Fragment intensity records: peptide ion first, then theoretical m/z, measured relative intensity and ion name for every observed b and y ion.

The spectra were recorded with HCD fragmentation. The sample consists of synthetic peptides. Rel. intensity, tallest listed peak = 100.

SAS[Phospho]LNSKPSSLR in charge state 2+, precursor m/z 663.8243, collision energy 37
1. 159.0764 (rel. 4) "b2"
2. 175.1190 (rel. 14) "y1"
3. 288.2030 (rel. 3) "y2"
4. 326.0748 (rel. 2) "b3"
5. 375.2350 (rel. 2) "y3"
6. 444.7485 (rel. 5) "y8 2+"
7. 462.2671 (rel. 6) "y4"
8. 501.2906 (rel. 5) "y9 2+"
9. 559.3198 (rel. 100) "y5"
10. 687.4148 (rel. 14) "y6"
11. 774.4468 (rel. 35) "y7"
12. 888.4897 (rel. 45) "y8"
13. 1001.5738 (rel. 15) "y9"

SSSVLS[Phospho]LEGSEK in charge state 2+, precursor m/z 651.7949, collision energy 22
1. 147.1128 (rel. 17) "y1"
2. 175.0713 (rel. 21) "b2"
3. 262.1034 (rel. 10) "b3"
4. 361.1718 (rel. 34) "b4"
5. 420.2089 (rel. 39) "y4"
6. 471.7126 (rel. 10) "y8 2+"
7. 474.2558 (rel. 26) "b5"
8. 521.2468 (rel. 17) "y9 2+"
9. 549.2515 (rel. 28) "y5"
10. 564.7628 (rel. 57) "y10 2+"
11. 608.2789 (rel. 7) "y11 2+"
12. 662.3356 (rel. 14) "y6"
13. 829.3339 (rel. 100) "y7"
14. 942.4180 (rel. 91) "y8"
15. 1041.4863 (rel. 29) "y9"
16. 1128.5184 (rel. 32) "y10"

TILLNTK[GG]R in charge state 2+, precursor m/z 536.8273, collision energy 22
1. 175.1190 (rel. 6) "y1"
2. 215.1390 (rel. 61) "b2"
3. 328.2231 (rel. 40) "b3"
4. 373.2194 (rel. 3) "y5 2+"
5. 417.2568 (rel. 5) "y2"
6. 429.7614 (rel. 70) "y6 2+"
7. 441.3072 (rel. 11) "b4"
8. 518.3045 (rel. 10) "y3"
9. 555.3501 (rel. 2) "b5"
10. 632.3475 (rel. 47) "y4"
11. 745.4315 (rel. 55) "y5"
12. 858.5156 (rel. 100) "y6"
13. 898.5356 (rel. 2) "b7"

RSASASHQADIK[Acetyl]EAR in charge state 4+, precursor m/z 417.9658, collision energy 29
1. 158.0924 (rel. 4) "b3 2+"
2. 175.1190 (rel. 10) "y1"
3. 246.1561 (rel. 21) "y2"
4. 273.1557 (rel. 7) "y4 2+"
5. 315.1775 (rel. 2) "b3"
6. 329.6978 (rel. 3) "y5 2+"
7. 349.1725 (rel. 6) "b7 2+"
8. 375.1987 (rel. 50) "y3"
9. 402.2096 (rel. 1) "b4"
10. 413.2017 (rel. 29) "b8 2+"
11. 448.7203 (rel. 17) "b9 2+"
12. 473.2467 (rel. 3) "b5"
13. 506.2338 (rel. 100) "b10 2+"
14. 545.3042 (rel. 24) "y4"
15. 555.2885 (rel. 4) "y9 2+"
16. 560.2787 (rel. 8) "b6"
17. 562.7758 (rel. 15) "b11 2+"
18. 697.3376 (rel. 13) "b7"
19. 1011.4603 (rel. 1) "b10"

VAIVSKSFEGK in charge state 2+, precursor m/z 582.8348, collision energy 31
1. 147.1128 (rel. 9) "y1"
2. 171.1128 (rel. 41) "b2"
3. 204.1343 (rel. 26) "y2"
4. 284.1969 (rel. 42) "b3"
5. 333.1768 (rel. 6) "y3"
6. 383.2653 (rel. 6) "b4"
7. 391.7058 (rel. 8) "y7 2+"
8. 441.2400 (rel. 22) "y8 2+"
9. 470.2973 (rel. 2) "b5"
10. 480.2453 (rel. 7) "y4"
11. 497.7820 (rel. 49) "y9 2+"
12. 533.3006 (rel. 39) "y10 2+"
13. 567.2773 (rel. 26) "y5"
14. 685.4243 (rel. 2) "b7"
15. 695.3723 (rel. 17) "y6"
16. 782.4043 (rel. 100) "y7"
17. 881.4727 (rel. 93) "y8"
18. 961.5353 (rel. 6) "b9"
19. 994.5568 (rel. 36) "y9"
20. 1065.5939 (rel. 12) "y10"

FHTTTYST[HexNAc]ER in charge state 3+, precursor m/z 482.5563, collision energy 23
1. 175.1190 (rel. 3) "y1"
2. 285.1346 (rel. 100) "b2"
3. 386.1823 (rel. 20) "b3"
4. 487.2299 (rel. 3) "b4"
5. 588.2776 (rel. 4) "b5"
6. 695.3206 (rel. 6) "y4"
7. 751.3409 (rel. 2) "b6"
8. 858.3840 (rel. 11) "y5"
9. 959.4316 (rel. 44) "y6"

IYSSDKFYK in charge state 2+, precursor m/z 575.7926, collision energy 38
1. 147.1128 (rel. 100) "y1"
2. 277.1547 (rel. 27) "b2"
3. 310.1761 (rel. 35) "y2"
4. 437.7189 (rel. 7) "y7 2+"
5. 457.2445 (rel. 40) "y3"
6. 519.2505 (rel. 8) "y8 2+"
7. 585.3395 (rel. 33) "y4"
8. 700.3665 (rel. 19) "y5"
9. 787.3985 (rel. 19) "y6"
10. 874.4305 (rel. 75) "y7"
11. 1037.4939 (rel. 32) "y8"

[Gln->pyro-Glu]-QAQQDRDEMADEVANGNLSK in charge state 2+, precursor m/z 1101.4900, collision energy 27
1. 147.1128 (rel. 28) "y1"
2. 234.1448 (rel. 64) "y2"
3. 347.2289 (rel. 29) "y3"
4. 461.2718 (rel. 17) "y4"
5. 518.2933 (rel. 57) "y5"
6. 632.3362 (rel. 61) "y6"
7. 700.7728 (rel. 20) "b12 2+"
8. 703.3734 (rel. 83) "y7"
9. 710.3217 (rel. 20) "b6"
10. 750.3070 (rel. 22) "b13 2+"
11. 802.4418 (rel. 26) "y8"
12. 824.8834 (rel. 100) "y15 2+"
13. 871.3577 (rel. 47) "b16 2+"
14. 931.4843 (rel. 79) "y9"
15. 954.3912 (rel. 38) "b8"
16. 984.9213 (rel. 51) "b18 2+"
17. 1046.5112 (rel. 29) "y10"
18. 1085.4316 (rel. 45) "b9"
19. 1117.5483 (rel. 22) "y11"
20. 1156.4688 (rel. 35) "b10"
21. 1248.5889 (rel. 24) "y12"
22. 1271.4957 (rel. 95) "b11"
23. 1377.6315 (rel. 22) "y13"
24. 1400.5383 (rel. 63) "b12"
25. 1499.6067 (rel. 88) "b13"
26. 1570.6438 (rel. 62) "b14"
27. 1684.6868 (rel. 25) "b15"

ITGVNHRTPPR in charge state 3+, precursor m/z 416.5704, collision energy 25
1. 215.1390 (rel. 6) "b2"
2. 439.2412 (rel. 2) "y7 2+"
3. 488.7698 (rel. 2) "b9 2+"
4. 517.2861 (rel. 75) "y9 2+"
5. 567.8100 (rel. 100) "y10 2+"

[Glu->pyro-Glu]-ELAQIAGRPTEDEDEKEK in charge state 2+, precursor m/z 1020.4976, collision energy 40
1. 147.1128 (rel. 21) "y1"
2. 225.1234 (rel. 9) "b2"
3. 276.1554 (rel. 38) "y2"
4. 296.1605 (rel. 71) "b3"
5. 404.2504 (rel. 26) "y3"
6. 424.2191 (rel. 100) "b4"
7. 533.2930 (rel. 21) "y4"
8. 537.3031 (rel. 36) "b5"
9. 608.3402 (rel. 7) "b6"
10. 648.3199 (rel. 8) "y5"
11. 777.3625 (rel. 5) "y6"
12. 821.4628 (rel. 35) "b8"
13. 892.3894 (rel. 3) "y7"
14. 947.4449 (rel. 9) "b17 2+"
15. 1019.5632 (rel. 4) "b10"
16. 1148.6058 (rel. 14) "b11"
17. 1219.5325 (rel. 7) "y10"
18. 1263.6328 (rel. 78) "b12"
19. 1375.6335 (rel. 4) "y11"
20. 1392.6754 (rel. 12) "b13"
21. 1432.6550 (rel. 4) "y12"
22. 1503.6921 (rel. 9) "y13"
23. 1507.7023 (rel. 95) "b14"
24. 1636.7449 (rel. 16) "b15"
25. 1764.8398 (rel. 6) "b16"